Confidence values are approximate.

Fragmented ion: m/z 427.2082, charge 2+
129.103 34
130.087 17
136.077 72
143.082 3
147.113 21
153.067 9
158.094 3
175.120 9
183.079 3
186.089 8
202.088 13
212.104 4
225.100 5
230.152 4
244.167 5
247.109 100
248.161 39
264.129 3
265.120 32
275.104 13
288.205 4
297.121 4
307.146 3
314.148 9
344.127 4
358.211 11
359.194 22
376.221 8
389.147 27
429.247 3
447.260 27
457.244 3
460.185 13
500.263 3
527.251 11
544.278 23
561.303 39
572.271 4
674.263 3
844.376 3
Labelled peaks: 147.113 is y1 +K, 248.161 is y2 +T, 376.221 is y3 +Q, 447.260 is y4 +A, 561.303 is y5 +N, 129.103 is y1-18, 130.087 is y1-17, 230.152 is y2-18, 358.211 is y3-18, 359.194 is y3-17, 429.247 is y4-18, 544.278 is y5-17, 275.104 is b2-18, 389.147 is b3-18, 460.185 is b4-18, 265.120 is a2, 158.094 is NA-28 internal, 186.089 is NA internal, 314.148 is NAQ internal, 136.077 is immonium Y
Putative peptide: EYNAQTK
Match confidence: confident
Modifications: none | Calculated monoisotopic mass: 852.3977 Da | Error: +4.8 ppm | Matched intensity: 68% | Measured neutral mass: 852.402 Da | Stretches of unproven order: E1-Y2

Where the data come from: In terms of species, the sample is from Arabidopsis thaliana. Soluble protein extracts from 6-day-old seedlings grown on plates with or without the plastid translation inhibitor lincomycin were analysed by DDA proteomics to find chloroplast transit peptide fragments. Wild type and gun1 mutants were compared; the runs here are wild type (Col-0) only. Experimental condition: strain: Col-0; genotype: wild type; material: seedlings (cotyledons); treatment: lincomycin; time: 6 days after sowing; extract: soluble protein fraction. Protease used: trypsin. Run on Q Exactive.